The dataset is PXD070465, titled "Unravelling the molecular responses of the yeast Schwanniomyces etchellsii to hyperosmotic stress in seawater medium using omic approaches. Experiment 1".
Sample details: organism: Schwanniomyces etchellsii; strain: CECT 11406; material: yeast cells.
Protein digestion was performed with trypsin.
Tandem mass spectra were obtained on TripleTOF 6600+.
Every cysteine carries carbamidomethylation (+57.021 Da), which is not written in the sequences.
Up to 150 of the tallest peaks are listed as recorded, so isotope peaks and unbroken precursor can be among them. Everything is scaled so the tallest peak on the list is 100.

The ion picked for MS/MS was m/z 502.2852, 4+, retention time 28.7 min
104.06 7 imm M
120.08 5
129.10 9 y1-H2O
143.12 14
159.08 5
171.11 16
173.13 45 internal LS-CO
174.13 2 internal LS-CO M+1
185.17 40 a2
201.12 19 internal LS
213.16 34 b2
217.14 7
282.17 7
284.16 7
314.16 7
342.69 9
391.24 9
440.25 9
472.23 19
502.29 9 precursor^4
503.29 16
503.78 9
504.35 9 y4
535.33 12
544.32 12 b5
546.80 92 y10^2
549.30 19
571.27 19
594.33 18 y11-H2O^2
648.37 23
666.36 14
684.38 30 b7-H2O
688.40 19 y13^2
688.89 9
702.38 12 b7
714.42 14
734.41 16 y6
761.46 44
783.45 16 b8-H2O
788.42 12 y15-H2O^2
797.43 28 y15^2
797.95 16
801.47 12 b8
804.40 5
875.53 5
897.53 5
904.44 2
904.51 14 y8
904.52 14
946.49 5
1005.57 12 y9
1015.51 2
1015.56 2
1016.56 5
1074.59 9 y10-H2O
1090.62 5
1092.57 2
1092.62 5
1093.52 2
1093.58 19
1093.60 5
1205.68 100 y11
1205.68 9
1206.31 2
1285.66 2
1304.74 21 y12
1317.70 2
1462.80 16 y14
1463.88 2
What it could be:
#1 VLSIMSAVLSTGLDDKKTK (very strong, 99%)
Modified residues: none
Explained intensity: 60%
Bond coverage: 11 of 18
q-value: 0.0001
Measured neutral mass: 2005.112 Da
Order taken from the database: V1-L2, S3-I4, G12-L13, K16-K19